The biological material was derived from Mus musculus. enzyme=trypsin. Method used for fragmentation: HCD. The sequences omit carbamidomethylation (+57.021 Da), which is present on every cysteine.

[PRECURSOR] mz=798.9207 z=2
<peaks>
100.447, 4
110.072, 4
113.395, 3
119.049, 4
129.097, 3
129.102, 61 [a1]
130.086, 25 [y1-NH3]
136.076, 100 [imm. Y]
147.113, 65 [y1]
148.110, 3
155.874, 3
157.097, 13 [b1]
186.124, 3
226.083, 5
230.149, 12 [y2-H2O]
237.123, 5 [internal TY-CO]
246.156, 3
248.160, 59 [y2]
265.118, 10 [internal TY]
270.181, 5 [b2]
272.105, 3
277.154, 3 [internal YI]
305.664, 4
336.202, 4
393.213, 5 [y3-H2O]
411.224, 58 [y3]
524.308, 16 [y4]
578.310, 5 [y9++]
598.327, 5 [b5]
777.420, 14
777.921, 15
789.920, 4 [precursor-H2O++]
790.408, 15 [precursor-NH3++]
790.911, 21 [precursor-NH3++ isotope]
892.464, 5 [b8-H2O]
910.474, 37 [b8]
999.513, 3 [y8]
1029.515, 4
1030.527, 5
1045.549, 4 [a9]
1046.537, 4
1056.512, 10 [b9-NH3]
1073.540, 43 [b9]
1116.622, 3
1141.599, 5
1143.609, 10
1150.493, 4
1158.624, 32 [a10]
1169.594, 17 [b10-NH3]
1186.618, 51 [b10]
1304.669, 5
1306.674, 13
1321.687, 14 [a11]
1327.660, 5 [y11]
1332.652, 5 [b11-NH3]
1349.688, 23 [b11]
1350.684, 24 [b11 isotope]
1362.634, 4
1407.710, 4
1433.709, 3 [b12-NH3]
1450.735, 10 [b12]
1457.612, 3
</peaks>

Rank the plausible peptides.
[Carbamyl]-LIGDRPNTYIYTK
Confidence in the match: 0.90

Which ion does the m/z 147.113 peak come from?
The ion y1 gives the peak at m/z 147.113; it corresponds to the last residue (K), charge 1+.

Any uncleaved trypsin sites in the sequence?
Missed sites: 0.

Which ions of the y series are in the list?
y1, y2, y3, y4, y8, y9 and y11.

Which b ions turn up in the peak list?
b1, b2, b5, b8, b9, b10, b11 and b12.